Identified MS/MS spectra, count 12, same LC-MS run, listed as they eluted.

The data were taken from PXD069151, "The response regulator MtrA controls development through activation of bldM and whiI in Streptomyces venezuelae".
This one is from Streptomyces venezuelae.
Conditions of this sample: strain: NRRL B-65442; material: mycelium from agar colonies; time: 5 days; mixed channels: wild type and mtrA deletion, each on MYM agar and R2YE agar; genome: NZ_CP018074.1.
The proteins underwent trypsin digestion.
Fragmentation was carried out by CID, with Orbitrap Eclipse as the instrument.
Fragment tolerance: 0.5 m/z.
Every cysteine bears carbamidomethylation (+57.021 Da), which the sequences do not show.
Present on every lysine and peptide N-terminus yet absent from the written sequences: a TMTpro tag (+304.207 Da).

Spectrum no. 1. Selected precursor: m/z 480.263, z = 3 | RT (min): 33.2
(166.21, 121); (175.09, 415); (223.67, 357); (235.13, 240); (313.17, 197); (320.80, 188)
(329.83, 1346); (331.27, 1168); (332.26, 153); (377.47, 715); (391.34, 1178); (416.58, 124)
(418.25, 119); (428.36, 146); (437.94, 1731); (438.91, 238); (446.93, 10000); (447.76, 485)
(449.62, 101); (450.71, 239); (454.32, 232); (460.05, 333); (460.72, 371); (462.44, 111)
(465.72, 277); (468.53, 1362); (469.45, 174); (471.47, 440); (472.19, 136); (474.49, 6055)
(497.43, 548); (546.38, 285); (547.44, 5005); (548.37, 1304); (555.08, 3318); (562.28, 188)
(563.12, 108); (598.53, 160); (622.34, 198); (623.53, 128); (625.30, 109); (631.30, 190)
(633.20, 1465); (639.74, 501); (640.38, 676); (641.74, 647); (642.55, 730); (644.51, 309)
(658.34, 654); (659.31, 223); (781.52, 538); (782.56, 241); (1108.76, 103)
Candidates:
* LEPHPDDRR - 99%
Labelled peaks: 175.09 -> y1 | 331.27 -> y2 | 223.67 -> y3++ | 658.34 -> y5 | 329.83 -> y5++ | 446.93 -> y7++ | 547.44 -> b2 | 644.51 -> b3 | 781.52 -> b4 | 391.34 -> b4++ | 497.43 -> b6++ | 555.08 -> b7++ | 633.20 -> b8++ | 640.38 -> y5-H2O | 437.94 -> y7-H2O++ | 474.49 -> precursor-H2O+++ | 548.37 -> b2 isotope | 659.31 -> y5 isotope | 782.56 -> b4 isotope

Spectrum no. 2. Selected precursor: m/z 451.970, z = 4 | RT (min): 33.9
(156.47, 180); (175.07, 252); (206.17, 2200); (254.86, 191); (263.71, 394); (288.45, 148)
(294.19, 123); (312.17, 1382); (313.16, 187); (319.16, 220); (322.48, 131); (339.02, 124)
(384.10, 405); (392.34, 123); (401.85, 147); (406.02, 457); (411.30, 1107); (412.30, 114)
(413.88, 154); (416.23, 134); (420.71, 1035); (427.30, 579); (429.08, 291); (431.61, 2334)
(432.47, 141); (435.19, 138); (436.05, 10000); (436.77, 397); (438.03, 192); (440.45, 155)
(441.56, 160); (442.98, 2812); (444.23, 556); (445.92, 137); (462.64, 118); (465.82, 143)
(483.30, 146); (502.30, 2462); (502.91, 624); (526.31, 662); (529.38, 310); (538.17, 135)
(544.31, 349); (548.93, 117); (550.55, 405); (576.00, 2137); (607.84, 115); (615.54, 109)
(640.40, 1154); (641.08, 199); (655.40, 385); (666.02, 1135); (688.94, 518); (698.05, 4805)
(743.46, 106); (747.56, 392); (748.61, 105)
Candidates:
* DRTYYM[Oxidation]EDVHR - 99%
Protein: Dihydroxy-acid dehydratase (ilvD, A0A5P2ATR5)
Labelled peaks: 175.07 -> y1 | 312.17 -> y2 | 411.30 -> y3 | 206.17 -> y3++ | 526.31 -> y4 | 263.71 -> y4++ | 655.40 -> y5 | 420.71 -> b4++ | 502.30 -> b5++ | 576.00 -> b6++ | 640.40 -> b7++ | 698.05 -> b8++ | 747.56 -> b9++ | 319.16 -> y5-H2O++ | 688.94 -> b8-H2O++ | 412.30 -> y3 isotope

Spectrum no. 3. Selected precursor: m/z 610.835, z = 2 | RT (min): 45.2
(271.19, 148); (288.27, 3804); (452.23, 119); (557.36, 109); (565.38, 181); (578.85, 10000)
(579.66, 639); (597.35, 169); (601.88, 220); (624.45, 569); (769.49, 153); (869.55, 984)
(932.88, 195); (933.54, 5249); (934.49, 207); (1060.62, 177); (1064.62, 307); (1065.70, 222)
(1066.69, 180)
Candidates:
* M[Oxidation]TAPPDLR - 90%
Labelled peaks: 288.27 -> y2 | 624.45 -> b3 | 933.54 -> b6 | 271.19 -> y2-NH3 | 601.88 -> precursor-H2O++ | 934.49 -> b6 isotope

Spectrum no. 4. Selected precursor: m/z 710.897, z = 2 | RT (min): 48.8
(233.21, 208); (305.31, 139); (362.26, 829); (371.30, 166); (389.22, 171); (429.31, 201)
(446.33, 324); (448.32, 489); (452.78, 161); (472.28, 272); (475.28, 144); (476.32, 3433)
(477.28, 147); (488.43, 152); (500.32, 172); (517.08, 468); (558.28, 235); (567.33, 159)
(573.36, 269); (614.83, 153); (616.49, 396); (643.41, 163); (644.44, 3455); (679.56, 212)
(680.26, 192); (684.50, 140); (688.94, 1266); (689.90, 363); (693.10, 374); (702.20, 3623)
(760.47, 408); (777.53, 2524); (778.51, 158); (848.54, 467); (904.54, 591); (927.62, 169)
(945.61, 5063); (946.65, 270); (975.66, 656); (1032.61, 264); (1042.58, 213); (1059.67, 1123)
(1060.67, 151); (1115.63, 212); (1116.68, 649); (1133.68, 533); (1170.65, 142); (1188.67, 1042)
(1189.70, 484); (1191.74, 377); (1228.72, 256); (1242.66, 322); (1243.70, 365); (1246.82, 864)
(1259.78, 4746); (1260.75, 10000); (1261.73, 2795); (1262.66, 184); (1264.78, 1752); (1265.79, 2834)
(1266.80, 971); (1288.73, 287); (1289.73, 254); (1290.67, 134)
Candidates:
* GNPAPYAGTIR - 99%
Labelled peaks: 446.33 -> y4 | 777.53 -> y7 | 848.54 -> y8 | 945.61 -> y9 | 1059.67 -> y10 | 362.26 -> b1 | 476.32 -> b2 | 573.36 -> b3 | 644.44 -> b4 | 904.54 -> b6 | 975.66 -> b7 | 1032.61 -> b8 | 1133.68 -> b9 | 1246.82 -> b10 | 429.31 -> y4-NH3 | 760.47 -> y7-NH3 | 927.62 -> y9-H2O | 1042.58 -> y10-NH3 | 1115.63 -> b9-H2O | 1116.68 -> b9-NH3 | 1228.72 -> b10-H2O | 448.32 -> a2 | 616.49 -> a4 | 702.20 -> precursor-H2O++ | 477.28 -> b2 isotope | 778.51 -> y7 isotope | 946.65 -> y9 isotope | 1060.67 -> y10 isotope

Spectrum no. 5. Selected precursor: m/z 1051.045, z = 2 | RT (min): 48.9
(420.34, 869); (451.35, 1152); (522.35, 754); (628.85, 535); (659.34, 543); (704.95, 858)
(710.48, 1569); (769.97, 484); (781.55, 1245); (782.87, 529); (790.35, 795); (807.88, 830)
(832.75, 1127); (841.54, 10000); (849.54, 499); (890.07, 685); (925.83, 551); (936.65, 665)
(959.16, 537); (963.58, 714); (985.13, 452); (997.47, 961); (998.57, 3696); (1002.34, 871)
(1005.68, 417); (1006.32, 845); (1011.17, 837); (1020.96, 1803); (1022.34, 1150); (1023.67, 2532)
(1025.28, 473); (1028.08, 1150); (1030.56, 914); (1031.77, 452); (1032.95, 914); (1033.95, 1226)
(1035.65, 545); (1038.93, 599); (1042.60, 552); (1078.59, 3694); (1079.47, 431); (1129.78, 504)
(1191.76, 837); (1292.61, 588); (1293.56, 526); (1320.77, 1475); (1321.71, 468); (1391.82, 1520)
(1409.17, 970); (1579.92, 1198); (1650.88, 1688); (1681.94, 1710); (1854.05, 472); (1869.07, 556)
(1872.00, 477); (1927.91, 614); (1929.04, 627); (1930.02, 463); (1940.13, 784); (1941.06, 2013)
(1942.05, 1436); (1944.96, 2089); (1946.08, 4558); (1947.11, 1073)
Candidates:
* DSGERNDLEAGMAK - 99%
Labelled peaks: 451.35 -> y1 | 522.35 -> y2 | 710.48 -> y4 | 781.55 -> y5 | 1023.67 -> y7 | 704.95 -> y10++ | 1681.94 -> y13 | 841.54 -> y13++ | 420.34 -> b1 | 849.54 -> b5 | 963.58 -> b6 | 1078.59 -> b7 | 1191.76 -> b8 | 1320.77 -> b9 | 1579.92 -> b12 | 1650.88 -> b13 | 1005.68 -> y7-H2O | 832.75 -> y13-H2O++ | 1391.82 -> b10 or y10-NH3 | 1079.47 -> b7 isotope | 1321.71 -> b9 isotope

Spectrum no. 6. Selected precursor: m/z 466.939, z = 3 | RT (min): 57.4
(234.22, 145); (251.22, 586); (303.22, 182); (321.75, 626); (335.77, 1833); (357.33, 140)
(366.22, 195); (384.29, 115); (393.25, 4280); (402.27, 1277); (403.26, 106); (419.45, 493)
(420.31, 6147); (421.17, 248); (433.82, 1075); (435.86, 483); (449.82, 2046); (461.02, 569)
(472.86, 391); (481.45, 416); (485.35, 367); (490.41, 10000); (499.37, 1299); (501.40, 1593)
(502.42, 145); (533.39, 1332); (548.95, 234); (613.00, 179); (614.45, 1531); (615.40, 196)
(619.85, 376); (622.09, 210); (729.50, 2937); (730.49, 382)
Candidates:
* DLHDLVVQR - 99%
Labelled peaks: 303.22 -> y2 | 402.27 -> y3 | 501.40 -> y4 | 251.22 -> y4++ | 614.45 -> y5 | 729.50 -> y6 | 433.82 -> y7++ | 490.41 -> y8++ | 420.31 -> b1 | 533.39 -> b2 | 335.77 -> b3++ | 393.25 -> b4++ | 449.82 -> b5++ | 499.37 -> b6++ | 548.95 -> b7++ | 481.45 -> y8-H2O++ | 461.02 -> precursor-H2O+++ | 403.26 -> y3 isotope | 421.17 -> b1 isotope | 502.42 -> y4 isotope | 615.40 -> y5 isotope | 730.49 -> y6 isotope

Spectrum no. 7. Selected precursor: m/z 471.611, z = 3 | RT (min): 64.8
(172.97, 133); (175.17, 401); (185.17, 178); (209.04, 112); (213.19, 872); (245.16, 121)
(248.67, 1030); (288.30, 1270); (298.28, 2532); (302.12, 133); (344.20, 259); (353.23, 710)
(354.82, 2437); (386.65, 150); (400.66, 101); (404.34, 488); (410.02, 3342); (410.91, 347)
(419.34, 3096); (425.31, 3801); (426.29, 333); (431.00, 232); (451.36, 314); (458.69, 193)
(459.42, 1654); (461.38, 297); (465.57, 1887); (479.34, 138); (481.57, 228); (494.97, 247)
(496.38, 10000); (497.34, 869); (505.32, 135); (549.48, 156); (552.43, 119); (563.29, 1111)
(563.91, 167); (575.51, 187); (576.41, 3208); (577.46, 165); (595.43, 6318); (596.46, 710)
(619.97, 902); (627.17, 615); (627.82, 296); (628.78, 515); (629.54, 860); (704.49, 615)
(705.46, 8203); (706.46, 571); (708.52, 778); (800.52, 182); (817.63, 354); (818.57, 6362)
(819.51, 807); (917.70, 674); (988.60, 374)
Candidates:
* VGDELVAHLR - 99%
Labelled peaks: 175.17 -> y1 | 288.30 -> y2 | 425.31 -> y3 | 213.19 -> y3++ | 496.38 -> y4 | 248.67 -> y4++ | 595.43 -> y5 | 298.28 -> y5++ | 708.52 -> y6 | 354.82 -> y6++ | 419.34 -> y7++ | 404.34 -> b1 | 461.38 -> b2 | 576.41 -> b3 | 705.46 -> b4 | 818.57 -> b5 | 410.02 -> b5++ | 917.70 -> b6 | 459.42 -> b6++ | 988.60 -> b7 | 494.97 -> b7++ | 563.29 -> b8++ | 619.97 -> b9++ | 426.29 -> y3 isotope | 497.34 -> y4 isotope | 577.46 -> b3 isotope | 596.46 -> y5 isotope | 706.46 -> b4 isotope | 819.51 -> b5 isotope

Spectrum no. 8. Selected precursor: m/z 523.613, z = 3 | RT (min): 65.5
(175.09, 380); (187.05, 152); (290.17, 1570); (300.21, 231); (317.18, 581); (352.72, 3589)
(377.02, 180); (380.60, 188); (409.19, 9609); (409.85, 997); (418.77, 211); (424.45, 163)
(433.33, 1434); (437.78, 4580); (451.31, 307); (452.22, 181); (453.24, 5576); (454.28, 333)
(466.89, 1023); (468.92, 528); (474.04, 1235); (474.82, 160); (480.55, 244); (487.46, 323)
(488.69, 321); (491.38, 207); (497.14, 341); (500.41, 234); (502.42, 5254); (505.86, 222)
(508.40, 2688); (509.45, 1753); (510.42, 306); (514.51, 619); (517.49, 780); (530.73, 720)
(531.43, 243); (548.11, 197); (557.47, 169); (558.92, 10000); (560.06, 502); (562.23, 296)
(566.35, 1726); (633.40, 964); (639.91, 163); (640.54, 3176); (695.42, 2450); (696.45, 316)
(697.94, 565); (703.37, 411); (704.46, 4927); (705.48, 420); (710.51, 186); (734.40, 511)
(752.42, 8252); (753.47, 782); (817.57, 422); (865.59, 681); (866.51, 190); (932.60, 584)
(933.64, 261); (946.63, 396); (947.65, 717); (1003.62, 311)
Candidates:
* GEAAALGELYDR - 99%
Labelled peaks: 175.09 -> y1 | 290.17 -> y2 | 453.24 -> y3 | 566.35 -> y4 | 695.42 -> y5 | 752.42 -> y6 | 865.59 -> y7 | 433.33 -> y7++ | 468.92 -> y8++ | 491.38 -> b2 | 562.23 -> b3 | 633.40 -> b4 | 704.46 -> b5 | 352.72 -> b5++ | 817.57 -> b6 | 409.19 -> b6++ | 437.78 -> b7++ | 1003.62 -> b8 | 502.42 -> b8++ | 558.92 -> b9++ | 640.54 -> b10++ | 697.94 -> b11++ | 734.40 -> y6-H2O | 454.28 -> y3 isotope | 696.45 -> y5 isotope | 705.48 -> b5 isotope | 753.47 -> y6 isotope | 866.51 -> y7 isotope

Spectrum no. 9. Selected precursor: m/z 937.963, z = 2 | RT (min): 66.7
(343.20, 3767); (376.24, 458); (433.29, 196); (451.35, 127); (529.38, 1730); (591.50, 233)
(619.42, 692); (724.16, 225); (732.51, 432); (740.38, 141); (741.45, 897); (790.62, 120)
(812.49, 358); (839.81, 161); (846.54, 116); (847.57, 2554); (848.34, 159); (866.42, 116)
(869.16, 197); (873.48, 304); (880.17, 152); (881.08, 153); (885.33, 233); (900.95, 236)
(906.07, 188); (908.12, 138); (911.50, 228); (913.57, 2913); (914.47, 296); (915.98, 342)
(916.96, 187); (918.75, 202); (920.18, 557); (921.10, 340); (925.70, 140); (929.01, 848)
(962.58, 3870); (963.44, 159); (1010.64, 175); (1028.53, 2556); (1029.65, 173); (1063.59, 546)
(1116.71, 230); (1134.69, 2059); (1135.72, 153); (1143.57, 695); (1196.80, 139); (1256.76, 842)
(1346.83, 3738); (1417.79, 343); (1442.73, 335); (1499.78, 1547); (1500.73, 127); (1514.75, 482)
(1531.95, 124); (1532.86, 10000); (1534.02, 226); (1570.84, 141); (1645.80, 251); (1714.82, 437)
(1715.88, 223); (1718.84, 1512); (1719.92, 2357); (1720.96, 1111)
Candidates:
* AGWLDDTAPDADPAR - 99%
Labelled peaks: 343.20 -> y3 | 529.38 -> y5 | 741.45 -> y7 | 812.49 -> y8 | 913.57 -> y9 | 1028.53 -> y10 | 1143.57 -> y11 | 1256.76 -> y12 | 1442.73 -> y13 | 1499.78 -> y14 | 376.24 -> b1 | 619.42 -> b3 | 732.51 -> b4 | 847.57 -> b5 | 962.58 -> b6 | 1063.59 -> b7 | 1134.69 -> b8 | 1346.83 -> b10 | 1417.79 -> b11 | 1532.86 -> b12 | 1116.71 -> b8-H2O | 1514.75 -> b12-H2O | 591.50 -> a3 | 929.01 -> precursor-H2O++ | 914.47 -> y9 isotope | 963.44 -> b6 isotope | 1029.65 -> y10 isotope | 1135.72 -> b8 isotope | 1500.73 -> y14 isotope | 1534.02 -> b12 isotope

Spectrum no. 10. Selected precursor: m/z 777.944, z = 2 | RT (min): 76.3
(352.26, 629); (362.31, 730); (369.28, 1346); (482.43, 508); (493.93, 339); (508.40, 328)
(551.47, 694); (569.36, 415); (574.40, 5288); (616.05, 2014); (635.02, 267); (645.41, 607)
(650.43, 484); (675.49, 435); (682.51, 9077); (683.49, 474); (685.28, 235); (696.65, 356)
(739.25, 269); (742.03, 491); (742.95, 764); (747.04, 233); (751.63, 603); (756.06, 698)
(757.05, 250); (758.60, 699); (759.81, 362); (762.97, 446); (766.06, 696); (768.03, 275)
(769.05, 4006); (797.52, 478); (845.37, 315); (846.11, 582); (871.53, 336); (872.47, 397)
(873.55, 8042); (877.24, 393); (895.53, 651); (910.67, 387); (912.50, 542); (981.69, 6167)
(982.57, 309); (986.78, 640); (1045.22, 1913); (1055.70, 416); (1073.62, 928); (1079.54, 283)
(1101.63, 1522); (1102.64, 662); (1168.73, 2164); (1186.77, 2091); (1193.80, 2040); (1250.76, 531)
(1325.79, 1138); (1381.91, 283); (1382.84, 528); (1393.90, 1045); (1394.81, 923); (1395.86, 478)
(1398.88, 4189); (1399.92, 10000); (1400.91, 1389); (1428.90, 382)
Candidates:
* GPDALDLSLPPR - 99%
Protein: Uncharacterized protein (DEJ46_34735, A0A5P2B1L4)
Labelled peaks: 369.28 -> y3 | 482.43 -> y4 | 569.36 -> y5 | 682.51 -> y6 | 797.52 -> y7 | 910.67 -> y8 | 981.69 -> y9 | 1193.80 -> y11 | 362.31 -> b1 | 574.40 -> b3 | 645.41 -> b4 | 758.60 -> b5 | 873.55 -> b6 | 1073.62 -> b8 | 1186.77 -> b9 | 352.26 -> y3-NH3 | 551.47 -> y5-H2O | 1055.70 -> b8-H2O | 1168.73 -> b9-H2O | 769.05 -> precursor-H2O++ | 683.49 -> y6 isotope | 982.57 -> y9 isotope

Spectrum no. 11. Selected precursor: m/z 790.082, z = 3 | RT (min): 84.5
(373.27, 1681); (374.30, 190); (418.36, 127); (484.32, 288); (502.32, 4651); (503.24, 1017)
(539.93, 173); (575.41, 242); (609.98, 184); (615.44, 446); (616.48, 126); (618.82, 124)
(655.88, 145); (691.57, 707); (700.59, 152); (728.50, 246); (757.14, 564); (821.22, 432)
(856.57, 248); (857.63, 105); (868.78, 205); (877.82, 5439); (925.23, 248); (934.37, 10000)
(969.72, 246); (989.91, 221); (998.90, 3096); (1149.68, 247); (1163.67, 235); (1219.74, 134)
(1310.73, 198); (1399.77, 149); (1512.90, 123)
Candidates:
* INETSDGGASYLQLLEPTR - 90%
Protein: Methylmalonyl-CoA epimerase (mce, A0A5P2DTS5)
Labelled peaks: 373.27 -> y3 | 502.32 -> y4 | 615.44 -> y5 | 728.50 -> y6 | 856.57 -> y7 | 969.72 -> y8 | 1219.74 -> y10 | 418.36 -> b1 | 1149.68 -> b9 | 575.41 -> b9++ | 1399.77 -> b11 | 1512.90 -> b12 | 757.14 -> b12++ | 821.22 -> b13++ | 877.82 -> b14++ | 934.37 -> b15++ | 998.90 -> b16++ | 484.32 -> y4-H2O | 691.57 -> b11-H2O++ | 868.78 -> b14-H2O++ | 925.23 -> b15-H2O++ | 374.30 -> y3 isotope | 503.24 -> y4 isotope | 616.48 -> y5 isotope | 857.63 -> y7 isotope

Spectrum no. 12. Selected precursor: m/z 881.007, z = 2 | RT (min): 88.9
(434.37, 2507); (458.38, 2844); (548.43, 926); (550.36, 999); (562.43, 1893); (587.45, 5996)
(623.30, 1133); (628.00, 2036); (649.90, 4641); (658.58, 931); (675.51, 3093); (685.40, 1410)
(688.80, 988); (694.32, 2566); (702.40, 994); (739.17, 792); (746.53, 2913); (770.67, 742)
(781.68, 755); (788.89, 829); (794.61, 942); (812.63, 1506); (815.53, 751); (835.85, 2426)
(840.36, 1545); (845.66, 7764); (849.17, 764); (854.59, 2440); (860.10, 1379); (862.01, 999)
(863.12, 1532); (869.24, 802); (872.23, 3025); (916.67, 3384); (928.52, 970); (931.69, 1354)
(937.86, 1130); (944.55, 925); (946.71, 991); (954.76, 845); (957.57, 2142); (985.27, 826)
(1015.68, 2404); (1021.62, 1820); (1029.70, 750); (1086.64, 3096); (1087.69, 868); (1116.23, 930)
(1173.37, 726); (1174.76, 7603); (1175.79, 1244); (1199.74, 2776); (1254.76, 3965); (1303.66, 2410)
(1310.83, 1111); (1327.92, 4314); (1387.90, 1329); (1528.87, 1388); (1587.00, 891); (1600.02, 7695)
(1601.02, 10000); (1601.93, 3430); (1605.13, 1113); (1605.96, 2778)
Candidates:
* EQLAVTLDEIGIR - 99%
Protein: DUF3618 domain-containing protein (DEJ46_25135, A0A5P2AWT9)
Labelled peaks: 458.38 -> y4 | 587.45 -> y5 | 702.40 -> y6 | 815.53 -> y7 | 916.67 -> y8 | 1015.68 -> y9 | 1086.64 -> y10 | 1199.74 -> y11 | 1327.92 -> y12 | 434.37 -> b1 | 562.43 -> b2 | 675.51 -> b3 | 746.53 -> b4 | 845.66 -> b5 | 946.71 -> b6 | 1174.76 -> b8 | 1303.66 -> b9 | 1587.00 -> b12 | 685.40 -> y6-NH3 | 1310.83 -> y12-NH3 | 658.58 -> b3-NH3 | 872.23 -> precursor-H2O++ | 1087.69 -> y10 isotope | 1175.79 -> b8 isotope